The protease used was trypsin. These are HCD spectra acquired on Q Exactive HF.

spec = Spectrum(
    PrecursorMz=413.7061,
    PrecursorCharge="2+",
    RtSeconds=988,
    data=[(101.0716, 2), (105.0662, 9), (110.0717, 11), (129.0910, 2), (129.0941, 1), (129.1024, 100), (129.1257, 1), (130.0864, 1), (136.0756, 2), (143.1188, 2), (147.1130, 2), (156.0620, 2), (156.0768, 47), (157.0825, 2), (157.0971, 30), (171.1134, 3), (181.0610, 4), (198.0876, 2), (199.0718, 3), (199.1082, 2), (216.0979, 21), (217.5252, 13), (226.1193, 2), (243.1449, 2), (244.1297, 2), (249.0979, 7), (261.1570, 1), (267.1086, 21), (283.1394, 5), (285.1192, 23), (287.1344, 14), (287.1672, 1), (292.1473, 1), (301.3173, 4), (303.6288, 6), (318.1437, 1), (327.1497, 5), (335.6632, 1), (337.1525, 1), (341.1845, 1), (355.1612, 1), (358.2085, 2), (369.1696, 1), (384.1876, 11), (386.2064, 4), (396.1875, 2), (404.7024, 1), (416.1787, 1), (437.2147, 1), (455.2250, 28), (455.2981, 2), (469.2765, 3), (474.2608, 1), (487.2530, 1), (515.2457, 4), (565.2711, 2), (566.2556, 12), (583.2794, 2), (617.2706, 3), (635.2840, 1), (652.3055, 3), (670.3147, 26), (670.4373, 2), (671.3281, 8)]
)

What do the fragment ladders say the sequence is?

The precursor has m/z 413.7061 and charge 2+, which gives a neutral mass of 825.398 Da.

The y series goes from the C-terminus, and its starting value is water plus a proton (19.018):
y1 156.0768: +137.0590 = H
y2 285.1192: +129.0424 = E
y3 384.1876: +99.0684 = V
y4 455.2250: +71.0374 = A
y5 583.2794: +128.0544 = Q
y6 670.3147: +87.0353 = S
Last y ion to whole peptide (MH+): 156.09 = possibly R, or G + V

With a proton (1.007) as the starting point, the b ladder from the N-terminus reads:
b ion 157.0971: +156.0898 = possibly R, or G + V
b ion 244.1297: +87.0326 = S

From these steps alone: [156.0898 Da]SQAVEH.

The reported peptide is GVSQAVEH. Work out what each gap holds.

The gap of 156.0898 is GV, calculated 156.090.
Total: 825.398 Da calculated, 825.398 Da from the precursor.

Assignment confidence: 99%
Peak assignments: 101.0716 [immonium Q]; 110.0717 [immonium H]; 129.1024 [a2]; 143.1188 [internal AV-CO]; 156.0768 [y1]; 157.0971 [b2]; 171.1134 [internal AV]; 198.0876 [internal SQ-H2O]; 216.0979 [internal SQ]; 226.1193 [b3-H2O]; 244.1297 [b3]; 267.1086 [y2-H2O]; 283.1394 [y5-H2O++]; 285.1192 [y2]; 287.1344 [internal SQA]; 292.1473 [y5++]; 327.1497 [y6-NH3++]; 335.6632 [y6++]; 355.1612 [b4-NH3]; 384.1876 [y3]; 386.2064 [internal VSQA]; 404.7024 [prec-H2O++]; 437.2147 [y4-H2O]; 455.2250 [y4]; 565.2711 [y5-H2O]; 566.2556 [y5-NH3]; 583.2794 [y5]; 652.3055 [y6-H2O]; 670.3147 [y6]